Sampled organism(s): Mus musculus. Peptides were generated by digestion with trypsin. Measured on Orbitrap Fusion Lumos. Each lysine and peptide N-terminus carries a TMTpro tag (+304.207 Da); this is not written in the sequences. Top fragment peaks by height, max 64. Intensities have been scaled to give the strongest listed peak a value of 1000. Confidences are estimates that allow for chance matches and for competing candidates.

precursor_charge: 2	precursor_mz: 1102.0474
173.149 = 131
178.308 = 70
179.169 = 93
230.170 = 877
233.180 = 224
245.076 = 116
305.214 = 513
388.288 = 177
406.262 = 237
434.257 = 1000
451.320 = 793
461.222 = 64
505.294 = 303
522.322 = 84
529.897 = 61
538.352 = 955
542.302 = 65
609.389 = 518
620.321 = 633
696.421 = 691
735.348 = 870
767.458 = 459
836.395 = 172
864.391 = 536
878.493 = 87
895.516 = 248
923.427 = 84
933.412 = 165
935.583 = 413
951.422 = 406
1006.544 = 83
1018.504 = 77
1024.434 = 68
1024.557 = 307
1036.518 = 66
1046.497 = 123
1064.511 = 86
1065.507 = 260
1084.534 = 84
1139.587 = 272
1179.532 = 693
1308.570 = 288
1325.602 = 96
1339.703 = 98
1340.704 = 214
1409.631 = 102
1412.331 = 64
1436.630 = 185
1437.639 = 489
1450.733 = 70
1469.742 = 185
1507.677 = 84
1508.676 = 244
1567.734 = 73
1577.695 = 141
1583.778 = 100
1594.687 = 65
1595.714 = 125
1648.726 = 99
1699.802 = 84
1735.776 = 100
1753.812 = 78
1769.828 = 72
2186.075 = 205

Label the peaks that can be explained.
451.320 y1 +K, 538.352 y2 +S, 609.389 y3 +A, 696.421 y4 +S, 767.458 y5 +A, 895.516 y6 +Q, 1024.557 y7 +E, 1139.587 y8 +D, 1339.703 y10 +SL, 1583.778 y12 +DE, 1769.828 y14 +AD, 434.257 b1 +E, 505.294 b2 +A, 620.321 b3 +D, 735.348 b4 +D, 864.391 b5 +E, 951.422 b6 +S, 1064.511 b7 +L, 1179.532 b8 +D, 1308.570 b9 +E, 1436.630 b10 +Q, 1507.677 b11 +A, 878.493 y6-NH3, 1006.544 y7-H2O, 1450.733 y11-H2O, 933.412 b6-H2O, 1046.497 b7-H2O, 1648.726 b13-NH3, 406.262 a1, 836.395 a5, 923.427 a6, 1036.518 a7, 245.076 int. DE, 305.214 intact tag

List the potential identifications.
{"EADDESLDEQASASK": "99%"}

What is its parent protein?
Cdc42 effector protein 4 (Cdc42ep4, Q9JM96), residues 59 to 73.

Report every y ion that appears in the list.
y1, y2, y3, y4, y5, y6, y7, y8, y10, y12 and y14.

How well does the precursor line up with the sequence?
Compared with the calculated m/z (1102.0465), the error amounts to +0.8 ppm.